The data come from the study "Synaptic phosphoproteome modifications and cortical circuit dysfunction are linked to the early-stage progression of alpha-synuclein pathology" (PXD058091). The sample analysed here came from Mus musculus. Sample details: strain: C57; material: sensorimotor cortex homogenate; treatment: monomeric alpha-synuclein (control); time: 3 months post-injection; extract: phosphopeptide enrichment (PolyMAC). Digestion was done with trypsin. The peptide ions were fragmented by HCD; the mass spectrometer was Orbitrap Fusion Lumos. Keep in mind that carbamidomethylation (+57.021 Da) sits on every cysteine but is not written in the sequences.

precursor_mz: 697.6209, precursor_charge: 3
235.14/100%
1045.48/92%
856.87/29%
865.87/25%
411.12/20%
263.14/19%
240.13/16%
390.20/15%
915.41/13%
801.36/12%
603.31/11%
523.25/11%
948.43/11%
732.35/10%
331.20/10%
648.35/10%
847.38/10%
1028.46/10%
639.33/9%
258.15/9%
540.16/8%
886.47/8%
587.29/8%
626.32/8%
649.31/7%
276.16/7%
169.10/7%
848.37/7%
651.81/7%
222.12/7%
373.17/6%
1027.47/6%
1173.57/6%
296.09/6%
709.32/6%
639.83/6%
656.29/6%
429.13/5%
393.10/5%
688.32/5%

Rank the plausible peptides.
1. YVES(+79.97)DDEKPTDENVNEK (very high)

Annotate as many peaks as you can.
276.16 y2, 390.20 y3, 603.31 y5, 732.35 y6, 847.38 y7, 948.43 y8, 1045.48 y9, 523.25 y9(2+), 1173.57 y10, 587.29 y10(2+), 651.81 y11(2+), 709.32 y12(2+), 263.14 b2, 258.15 y2-18, 373.17 y3-17, 1027.47 y9-18, 1028.46 y9-17, 801.36 y14-98(2+), 865.87 y15-98(2+), 915.41 y16-98(2+), 235.14 a2, 656.29 internal-PTDENV